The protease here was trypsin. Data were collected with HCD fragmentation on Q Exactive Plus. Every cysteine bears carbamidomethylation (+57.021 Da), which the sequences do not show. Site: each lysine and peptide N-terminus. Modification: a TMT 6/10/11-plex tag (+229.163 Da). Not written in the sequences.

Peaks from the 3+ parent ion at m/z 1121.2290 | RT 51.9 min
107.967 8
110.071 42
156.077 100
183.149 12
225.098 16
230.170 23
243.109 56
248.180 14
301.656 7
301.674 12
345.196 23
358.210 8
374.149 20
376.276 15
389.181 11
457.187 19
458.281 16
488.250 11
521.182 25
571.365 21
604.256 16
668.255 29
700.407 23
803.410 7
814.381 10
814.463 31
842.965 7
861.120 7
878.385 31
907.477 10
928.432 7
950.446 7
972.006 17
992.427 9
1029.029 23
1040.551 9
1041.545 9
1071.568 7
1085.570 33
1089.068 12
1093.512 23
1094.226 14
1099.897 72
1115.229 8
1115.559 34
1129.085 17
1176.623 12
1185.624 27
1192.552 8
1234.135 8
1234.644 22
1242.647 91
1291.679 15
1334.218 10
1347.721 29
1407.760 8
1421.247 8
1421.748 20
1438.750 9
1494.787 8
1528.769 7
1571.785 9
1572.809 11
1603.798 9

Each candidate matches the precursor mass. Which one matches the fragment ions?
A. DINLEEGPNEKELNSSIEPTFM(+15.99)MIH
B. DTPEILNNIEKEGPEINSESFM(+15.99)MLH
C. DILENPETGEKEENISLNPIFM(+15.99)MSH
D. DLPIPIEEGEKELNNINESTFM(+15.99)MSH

C: DILENPETGEKEENISLNPIFM(+15.99)MSH. b and y ions with a match: 5 for A, 3 for B, 26 for C and 11 for D.

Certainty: 0.95
Explained peaks:
156.08  y1
243.11  y2
374.15  y3
521.18  y4
668.26  y5
878.39  y7
992.43  y8
1192.55  y10
345.20  b1
458.28  b2
571.37  b3
700.41  b4
814.46  b5
1040.55  b7
842.97  b11++
907.48  b12++
972.01  b13++
1029.03  b14++
1085.57  b15++
1129.09  b16++
1185.62  b17++
1242.65  b18++
1347.72  b20++
1421.25  b21++
1494.79  b22++
1603.80  b24++
225.10  y2-H2O
457.19  y4-CH4SO
604.26  y5-CH4SO
928.43  y8-CH4SO
1176.62  b17-H2O++
1234.14  b18-NH3++
1099.90  precursor-CH4SO+++
1115.23  precursor-H2O+++
1115.56  precursor-NH3+++
358.21  internal-PIF
110.07  Imm-H
230.17  tag ion
1041.55  b7 isotope
1421.75  b21++ isotope